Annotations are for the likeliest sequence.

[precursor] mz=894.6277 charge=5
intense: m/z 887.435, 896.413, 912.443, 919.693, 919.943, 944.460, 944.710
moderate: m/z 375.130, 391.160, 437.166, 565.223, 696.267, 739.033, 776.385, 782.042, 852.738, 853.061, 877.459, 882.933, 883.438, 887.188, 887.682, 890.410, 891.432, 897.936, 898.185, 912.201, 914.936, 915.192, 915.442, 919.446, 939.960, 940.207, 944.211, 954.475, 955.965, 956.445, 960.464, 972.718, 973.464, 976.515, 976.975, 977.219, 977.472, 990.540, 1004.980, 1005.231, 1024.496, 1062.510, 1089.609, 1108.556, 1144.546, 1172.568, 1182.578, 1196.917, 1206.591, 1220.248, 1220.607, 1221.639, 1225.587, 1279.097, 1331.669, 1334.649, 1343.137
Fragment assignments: {"912.443": "y13++", "955.965": "y14++", "1024.496": "y15++", "1172.568": "y19++", "782.042": "y19+++", "1343.137": "y22++", "1225.587": "y31+++", "437.166": "b4", "565.223": "b5", "696.267": "b6"}
Proposed peptide: SSFDQMVSGTSFQRLIPEDGPAAHSPEQVQRLIFC(gsh)TGK
Match confidence: speculative, 30%
Alternative assignments: none
Neutral mass: 4468.102 Da

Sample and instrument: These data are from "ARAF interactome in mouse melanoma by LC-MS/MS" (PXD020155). Sample from Mus musculus. The study asks which proteins bind ARAF in NRAS-mutated mouse melanoma cells. Endogenous ARAF was immunoprecipitated from ARAF-only cells (BRAF and CRAF double knockout, 5 replicates) and from control cells with shRNA knockdown of ARAF (4 replicates). The immune complexes were compared by label-free quantitative LC-MS/MS. Sample conditions: strain: NRAS-mutated mouse melanoma cells; material: cultured melanoma cells; medium: HAM F-12 with 10% fetal bovine serum; extract: anti-ARAF immunoprecipitation, on-bead tryptic digest. Digestion: trypsin. Spectra from Q Exactive HF-X, fragmentation method HCD.